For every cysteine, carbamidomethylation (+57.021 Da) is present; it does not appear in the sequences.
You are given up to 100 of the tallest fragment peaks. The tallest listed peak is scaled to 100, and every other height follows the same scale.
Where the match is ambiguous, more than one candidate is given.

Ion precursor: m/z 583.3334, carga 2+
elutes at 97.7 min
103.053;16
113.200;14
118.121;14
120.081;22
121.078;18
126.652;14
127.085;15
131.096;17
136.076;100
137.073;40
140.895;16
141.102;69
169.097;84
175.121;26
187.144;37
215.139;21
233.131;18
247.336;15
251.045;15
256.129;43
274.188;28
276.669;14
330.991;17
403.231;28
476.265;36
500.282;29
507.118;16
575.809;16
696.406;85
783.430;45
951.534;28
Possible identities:
  LTPASPVPEVR, secure
Modified residues: none
Molecular formula: C52H88N14O16
Error: +1.7 ppm
Explained intensity: 42%
Cleavages seen: 7 of 10
Precursor neutral mass: 1164.652 Da
What each peak is: [(175.121, "y1"), (187.144, "a2"), (215.139, "b2"), (256.129, "internal-PAS"), (274.188, "y2"), (403.231, "y3"), (476.265, "y9^2"), (500.282, "y4"), (696.406, "y6"), (783.430, "y7"), (951.534, "y9")]

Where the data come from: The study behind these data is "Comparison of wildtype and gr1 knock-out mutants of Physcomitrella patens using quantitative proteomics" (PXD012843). Organism: Physcomitrium patens. Sample conditions: material: protonema; treatment: high light; time: 1 h; mixed genotypes: wild type background (plastid roGFP2 sensor line) and gr1 knockout. Proteolysis: trypsin. Measured on Q Exactive (HCD).